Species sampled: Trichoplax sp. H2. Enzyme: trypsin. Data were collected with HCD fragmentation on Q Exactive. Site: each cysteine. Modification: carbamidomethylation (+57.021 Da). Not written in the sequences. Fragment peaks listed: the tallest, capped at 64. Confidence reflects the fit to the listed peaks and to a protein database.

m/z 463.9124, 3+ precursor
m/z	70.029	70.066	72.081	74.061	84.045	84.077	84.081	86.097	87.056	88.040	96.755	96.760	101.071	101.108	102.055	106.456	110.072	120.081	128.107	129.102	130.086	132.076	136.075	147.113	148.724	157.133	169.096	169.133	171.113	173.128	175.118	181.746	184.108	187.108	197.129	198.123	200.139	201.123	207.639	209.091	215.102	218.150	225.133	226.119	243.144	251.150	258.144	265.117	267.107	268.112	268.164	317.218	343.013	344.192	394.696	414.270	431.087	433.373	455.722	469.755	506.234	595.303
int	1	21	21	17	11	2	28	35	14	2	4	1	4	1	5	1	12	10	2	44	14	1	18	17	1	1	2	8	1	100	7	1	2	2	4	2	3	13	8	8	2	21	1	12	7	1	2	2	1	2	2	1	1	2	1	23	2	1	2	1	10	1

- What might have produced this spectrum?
  SLNKTEDSTPVAK
Confidence: high
Could also be: none

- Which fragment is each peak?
  147.113 [y1], 74.061 [y1^2+], 218.150 [y2], 317.218 [y3], 414.270 [y4], 207.639 [y4^2+], 595.303 [y11^2+], 201.123 [b2], 394.696 [b7^2+], 129.102 [y1-H2O], 130.086 [y1-NH3], 200.139 [y2-H2O], 173.128 [a2], 169.133 [PV-CO internal], 171.113 [VA internal], 197.129 [PV internal], 243.144 [NK internal], 268.164 [PVA internal], 344.192 [NKT internal], 70.066 [immonium P], 72.081 [immonium V], 84.045 [immonium E-H2O], 84.081 [immonium K-NH3], 86.097 [immonium L/I], 87.056 [immonium N], 88.040 [immonium D], 101.108 [immonium K], 102.055 [immonium E]

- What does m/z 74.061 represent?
  m/z 74.061 is due to y1^2+, that is, the last residue (K), charge 2+.

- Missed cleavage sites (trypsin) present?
  1, located after K4.

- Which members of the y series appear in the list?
  y1, y2, y3, y4 and y11.

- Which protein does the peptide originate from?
  Cohesin subunit SA-3 (TRIADDRAFT_55216, B3RUA7, Trichoplax adhaerens), residues 85 to 97.